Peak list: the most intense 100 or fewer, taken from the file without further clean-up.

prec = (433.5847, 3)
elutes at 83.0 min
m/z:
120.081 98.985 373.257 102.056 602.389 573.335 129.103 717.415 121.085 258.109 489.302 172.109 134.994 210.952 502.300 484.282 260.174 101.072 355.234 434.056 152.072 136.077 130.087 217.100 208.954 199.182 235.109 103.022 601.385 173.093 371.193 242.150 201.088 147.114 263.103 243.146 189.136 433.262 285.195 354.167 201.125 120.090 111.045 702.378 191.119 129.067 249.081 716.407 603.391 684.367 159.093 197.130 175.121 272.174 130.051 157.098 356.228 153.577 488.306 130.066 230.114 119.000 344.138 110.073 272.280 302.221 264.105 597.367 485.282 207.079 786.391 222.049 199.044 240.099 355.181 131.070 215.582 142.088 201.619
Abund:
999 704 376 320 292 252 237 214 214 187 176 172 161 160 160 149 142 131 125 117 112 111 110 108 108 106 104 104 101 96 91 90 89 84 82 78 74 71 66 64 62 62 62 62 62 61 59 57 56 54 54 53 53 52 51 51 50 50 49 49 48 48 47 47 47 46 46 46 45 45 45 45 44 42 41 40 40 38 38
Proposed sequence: IIQELEAELAR[+14.0157], highly likely, 90%
PTMs: methylation on R11 | Elemental formula: C57H99N15O19 | Calculated mass: 1297.7242 Da | Bonds covered: 8 of 10 | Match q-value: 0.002 | From protein: Exonuclease SbcC (KsCSTR_07100, Q1PZM2) | Measured neutral mass: 1297.732 Da | Stretches of unproven order: I1-Q3
Assigned peaks:
Imm-Q: 101.07
Imm-E: 102.06
y1-17: 172.11
y1: 189.14
a2: 199.18
y2-17: 243.15
y2: 260.17
b3: 355.23
y3-17: 356.23
IQE internal: 371.19
y3: 373.26
b4: 484.28
b4 iso1: 485.28
y4: 502.30
y5: 573.34
b5: 597.37
y6-18: 684.37
y6: 702.38

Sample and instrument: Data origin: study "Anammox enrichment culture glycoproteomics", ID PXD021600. Species in the dataset: Candidatus Kuenenia stuttgartensis and Candidatus Brocadia sapporoensis. Experimental condition: material: enrichment culture biomass. Enzymatic digestion was performed using trypsin. Measured on Q Exactive (HCD).